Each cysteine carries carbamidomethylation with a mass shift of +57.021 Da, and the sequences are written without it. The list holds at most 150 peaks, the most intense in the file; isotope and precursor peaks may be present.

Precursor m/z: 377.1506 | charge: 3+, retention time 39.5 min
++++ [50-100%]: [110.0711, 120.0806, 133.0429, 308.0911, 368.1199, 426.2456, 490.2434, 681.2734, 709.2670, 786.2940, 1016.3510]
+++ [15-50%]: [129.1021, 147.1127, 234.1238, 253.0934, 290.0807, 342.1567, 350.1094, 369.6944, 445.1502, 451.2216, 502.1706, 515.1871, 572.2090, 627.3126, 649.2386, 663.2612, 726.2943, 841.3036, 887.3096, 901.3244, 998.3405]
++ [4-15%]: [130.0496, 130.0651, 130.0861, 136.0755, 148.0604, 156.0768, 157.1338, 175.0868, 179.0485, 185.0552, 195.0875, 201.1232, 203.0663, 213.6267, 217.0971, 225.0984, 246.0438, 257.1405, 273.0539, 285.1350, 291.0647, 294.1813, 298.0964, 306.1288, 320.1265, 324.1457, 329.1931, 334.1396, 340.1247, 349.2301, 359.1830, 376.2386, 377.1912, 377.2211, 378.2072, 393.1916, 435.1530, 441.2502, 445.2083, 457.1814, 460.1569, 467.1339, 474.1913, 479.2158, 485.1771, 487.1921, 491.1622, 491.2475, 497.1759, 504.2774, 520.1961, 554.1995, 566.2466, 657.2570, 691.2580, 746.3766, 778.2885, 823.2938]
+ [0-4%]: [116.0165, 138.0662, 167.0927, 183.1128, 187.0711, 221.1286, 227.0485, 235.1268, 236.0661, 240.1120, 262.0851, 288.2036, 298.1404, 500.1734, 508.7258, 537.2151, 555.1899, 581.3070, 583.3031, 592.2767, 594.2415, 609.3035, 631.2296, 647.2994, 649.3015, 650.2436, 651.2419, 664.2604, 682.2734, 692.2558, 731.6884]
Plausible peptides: {"IDDHFGHCE": "99%"}
Theoretical neutral mass: 1128.4295 Da
Mass error: +0.5 ppm
Explained intensity: 40%
Backbone bonds with an ion: 8 of 8
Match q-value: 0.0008
Specificity: one end was not made by the enzyme
Peak assignments: 148.0604 (y1) | 308.0911 (y2) | 445.1502 (y3) | 502.1706 (y4) | 649.2386 (y5) | 786.2940 (y6) | 901.3244 (y7) | 1016.3510 (y8) | 130.0496 (y1-H2O) | 290.0807 (y2-H2O) | 631.2296 (y5-H2O) | 998.3405 (y8-H2O) | 201.1232 (a2) | 342.1567 (int HFG) | 368.1199 (int DDH) | 457.1814 (int DHFG) | 479.2158 (int HFGH) | 515.1871 (int DDHF) | 110.0711 (immonium H) | 120.0806 (immonium F) | 133.0429 (immonium C(cam)) | 650.2436 (y5 isotope)

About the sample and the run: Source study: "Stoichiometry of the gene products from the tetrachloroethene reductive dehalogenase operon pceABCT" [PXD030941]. Cleavage enzyme: trypsin. The instrument used was Orbitrap Exploris 480.